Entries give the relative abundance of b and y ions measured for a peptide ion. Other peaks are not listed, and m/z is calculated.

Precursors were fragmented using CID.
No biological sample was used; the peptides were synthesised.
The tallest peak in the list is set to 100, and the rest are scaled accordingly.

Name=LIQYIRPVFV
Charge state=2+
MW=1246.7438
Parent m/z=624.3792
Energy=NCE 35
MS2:
227.175(12) [b2];265.155(19) [y2];
355.234(28) [b3];364.223(1) [y3];
394.245(3) [b6++];442.771(3) [b7++];
461.276(59) [y4];492.305(6) [b8++];
511.295(100) [y8++];518.297(31) [b4];
565.840(94) [b9++];567.837(8) [y9++];
617.377(40) [y5];631.381(7) [b5];
730.461(29) [y6];787.482(53) [b6];
884.535(1) [b7];893.524(41) [y7];
983.604(20) [b8];1021.583(26) [y8];
1130.672(3) [b9]

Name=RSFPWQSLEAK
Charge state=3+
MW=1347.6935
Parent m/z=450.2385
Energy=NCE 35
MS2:
147.113(5) [y1];218.150(6) [y2];
230.642(6) [y4++];244.140(15) [b2];
274.158(3) [y5++];337.674(98) [b5++];
338.187(58) [y6++];347.193(8) [y3];
391.209(37) [b3];401.703(66) [b6++];
431.227(100) [y7++];445.219(6) [b7++];
460.277(18) [y4];479.753(5) [y8++];
488.262(11) [b4];501.761(5) [b8++];
547.309(90) [y5];553.287(5) [y9++];
566.283(13) [b9++];596.803(3) [y10++];
601.801(10) [b10++];674.341(21) [b5];
675.367(52) [y6];802.399(3) [b6]

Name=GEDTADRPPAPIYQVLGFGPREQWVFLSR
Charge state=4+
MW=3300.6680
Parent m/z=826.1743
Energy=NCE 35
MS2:
302.098(2) [b3];403.146(2) [b4];
474.183(3) [b5];505.731(3) [b10++];
522.303(3) [y4];554.257(3) [b11++];
564.639(1) [y14+++];589.210(2) [b6];
597.662(2) [y15+++];610.830(10) [y9++];
621.372(3) [y5];640.348(2) [y16+++];
659.357(20) [y10++];687.867(33) [y11++];
692.331(16) [b13++];694.702(9) [y17+++];
732.397(2) [y18+++];745.311(6) [b7];
746.715(5) [b21+++];756.360(25) [b14++];
761.402(13) [y12++];764.748(31) [y19+++];
788.427(2) [y20+++];789.912(100) [y13++];
805.894(53) [b15++];807.451(12) [y6];
846.454(87) [y14++];853.129(26) [y22+++];
862.436(38) [b16++];890.947(17) [b17++];
894.442(6) [b24+++];895.989(37) [y15++];
905.162(16) [y23+++];927.465(2) [b25+++];
935.510(3) [y7];939.417(1) [b9];
943.505(52) [y24+++];960.018(23) [y16++];
964.481(15) [b18++];967.184(45) [y25+++];
976.487(3) [b26+++];992.992(9) [b19++];
1000.866(24) [y26+++];1010.454(16) [b10];
1014.182(4) [b27+++];1039.209(60) [y27+++];
1041.518(31) [b20++];1043.193(3) [b28+++];
1064.552(1) [y8];1082.223(2) [y28+++];
1098.092(3) [y18++];1146.618(12) [y19++];
1220.653(4) [y9]

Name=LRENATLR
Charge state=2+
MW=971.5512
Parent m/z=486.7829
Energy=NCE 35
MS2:
175.119(100) [y1];257.143(11) [b4++];
270.192(11) [b2];287.669(11) [y5++];
288.203(22) [y2];343.185(6) [b6++];
389.251(17) [y3];399.235(50) [b3];
430.241(17) [y7++];460.288(39) [y4];
513.278(22) [b4];574.331(72) [y5];
584.315(28) [b5];685.363(50) [b6];
703.373(33) [y6];798.447(83) [b7]

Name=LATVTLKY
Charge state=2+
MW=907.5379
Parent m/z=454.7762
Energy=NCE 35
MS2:
182.081(56) [y1];185.128(32) [b2];
286.176(12) [b3];310.176(12) [y2];
362.716(10) [y6++];364.239(22) [b7++];
385.245(8) [b4];398.234(1) [y7++];
423.260(15) [y3];486.292(5) [b5];
524.308(45) [y4];599.376(28) [b6];
623.376(18) [y5];724.424(100) [y6];
727.471(75) [b7];795.461(7) [y7]

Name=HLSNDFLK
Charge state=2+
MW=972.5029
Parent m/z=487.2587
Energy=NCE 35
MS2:
147.113(5) [y1];251.150(48) [b2];
260.197(4) [y2];338.182(2) [b3];
407.265(29) [y3];522.292(1) [y4];
567.252(31) [b5];636.335(4) [y5];
714.321(16) [b6];723.367(100) [y6];
827.405(23) [b7];836.451(34) [y7]

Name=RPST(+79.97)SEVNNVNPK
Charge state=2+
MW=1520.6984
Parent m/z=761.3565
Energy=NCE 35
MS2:
244.166(23) [y2];254.161(81) [b2];
341.193(13) [b3];358.208(19) [y3];
369.645(3) [b6++];457.277(3) [y4];
522.207(3) [b4];533.222(6) [b9++];
571.320(8) [y5];582.756(15) [b10++];
591.264(3) [y10++];634.780(3) [y11++];
639.777(11) [b11++];683.306(3) [y12++];
685.363(25) [y6];688.304(25) [b12++];
738.282(10) [b6];784.431(14) [y7];
837.350(13) [b7];913.474(6) [y8];
951.393(5) [b8];1000.506(69) [y9];
1065.436(4) [b9];1164.505(21) [b10];
1181.520(40) [y10];1268.552(100) [y11];
1278.547(30) [b11];1365.605(2) [y12]

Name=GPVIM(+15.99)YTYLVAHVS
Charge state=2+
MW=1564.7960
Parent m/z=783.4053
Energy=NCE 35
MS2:
254.150(4) [b3];342.177(8) [y3];
367.234(6) [b4];413.214(14) [y4];
512.283(22) [y5];514.269(13) [b5];
526.774(2) [y9++];600.292(3) [y10++];
625.367(18) [y6];656.834(10) [y11++];
677.333(12) [b6];681.350(68) [b12++];
706.368(1) [y12++];730.884(100) [b13++];
754.895(6) [y13++];788.430(2) [y7];
889.478(19) [y8];941.444(8) [b8];
1052.541(30) [y9];1054.528(25) [b9];
1153.596(18) [b10];1199.577(27) [y10];
1224.633(13) [b11];1312.661(15) [y11];
1361.692(2) [b12];1411.729(2) [y12]

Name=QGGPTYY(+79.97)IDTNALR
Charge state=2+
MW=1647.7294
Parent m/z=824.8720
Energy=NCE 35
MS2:
288.203(4) [y2];340.162(1) [b4];
359.240(8) [y3];441.209(1) [b5];
473.283(11) [y4];523.239(1) [y8++];
574.331(22) [y5];604.273(8) [b6];
655.295(1) [y10++];689.358(43) [y6];
703.821(30) [y11++];732.332(27) [y12++];
760.843(13) [y13++];802.442(55) [y7];
847.302(2) [b7];960.386(3) [b8];
1045.471(100) [y8];1075.413(5) [b9];
1176.461(2) [b10];1208.535(36) [y9];
1290.504(2) [b11];1309.582(4) [y10];
1406.635(6) [y11];1463.657(2) [y12];
1474.625(4) [b13]

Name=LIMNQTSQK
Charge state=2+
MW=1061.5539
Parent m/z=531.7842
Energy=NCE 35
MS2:
227.175(21) [b2];275.171(2) [y2];
358.216(4) [b3];362.203(7) [y3];
418.700(22) [y7++];463.251(9) [y4];
472.259(3) [b4];475.242(18) [y8++];
591.310(6) [y5];600.317(4) [b5];
701.365(4) [b6];705.353(27) [y6];
836.393(100) [y7];916.456(6) [b8];
949.477(3) [y8]

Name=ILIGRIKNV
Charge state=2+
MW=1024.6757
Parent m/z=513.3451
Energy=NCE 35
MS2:
227.175(33) [b2];232.129(12) [y2];
340.259(3) [b3];343.719(1) [y6++];
360.224(5) [y3];397.281(5) [b4];
400.261(81) [y7++];454.806(59) [b8++];
456.803(44) [y8++];473.308(4) [y4];
553.382(6) [b5];629.409(3) [y5];
666.466(8) [b6];686.431(47) [y6];
794.561(45) [b7];799.515(100) [y7];
912.599(6) [y8]

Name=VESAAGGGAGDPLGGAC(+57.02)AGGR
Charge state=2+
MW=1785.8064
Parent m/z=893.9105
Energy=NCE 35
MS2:
289.162(3) [y3];360.199(4) [y4];
458.225(3) [b5];515.246(2) [b6];
520.230(12) [y5];572.267(3) [b7];
591.267(5) [y6];629.289(3) [b8];
636.791(2) [y15++];648.288(13) [y7];
665.302(5) [y16++];700.326(15) [b9];
705.310(37) [y8];736.339(7) [y18++];
757.348(4) [b10];779.855(22) [y19++];
818.394(3) [y9];844.376(5) [y20++];
872.374(40) [b11];915.447(100) [y10];
1030.474(13) [y11];1082.511(16) [b13];
1087.495(46) [y12];1139.533(6) [b14];
1158.532(11) [y13];1196.554(3) [b15];
1215.553(15) [y14];1267.591(7) [b16];
1272.575(15) [y15];1329.596(29) [y16];
1400.634(8) [y17];1427.622(3) [b17];
1498.659(5) [b18];1555.681(2) [b19];
1612.702(1) [b20]

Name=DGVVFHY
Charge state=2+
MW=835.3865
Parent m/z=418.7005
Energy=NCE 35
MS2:
173.056(4) [b2];182.081(6) [y1];
272.124(42) [b3];283.142(2) [y4++];
319.140(4) [y2];328.164(1) [b6++];
332.676(4) [y5++];361.187(1) [y6++];
371.193(17) [b4];466.208(38) [y3];
565.277(100) [y4];655.320(3) [b6];
664.345(5) [y5]

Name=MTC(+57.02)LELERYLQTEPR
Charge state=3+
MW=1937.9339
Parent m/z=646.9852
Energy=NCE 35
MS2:
233.095(6) [b2];272.172(15) [y2];
315.664(1) [y5++];372.206(2) [y6++];
393.126(7) [b3];401.214(5) [y3];
453.738(1) [y7++];502.262(25) [y4];
506.210(6) [b4];517.244(12) [b8++];
531.788(16) [y8++];596.309(18) [y9++];
598.776(17) [b9++];630.321(42) [y5];
635.253(16) [b5];652.852(4) [y10++];
655.318(3) [b10++];717.373(31) [y11++];
719.347(17) [b11++];743.405(7) [y6];
748.337(5) [b6];769.871(3) [b12++];
773.915(45) [y12++];834.392(6) [b13++];
853.930(100) [y13++];877.379(3) [b7];
904.454(44) [y14++];906.468(6) [y7];
1033.480(6) [b8];1196.544(6) [b9];
1309.628(2) [b10]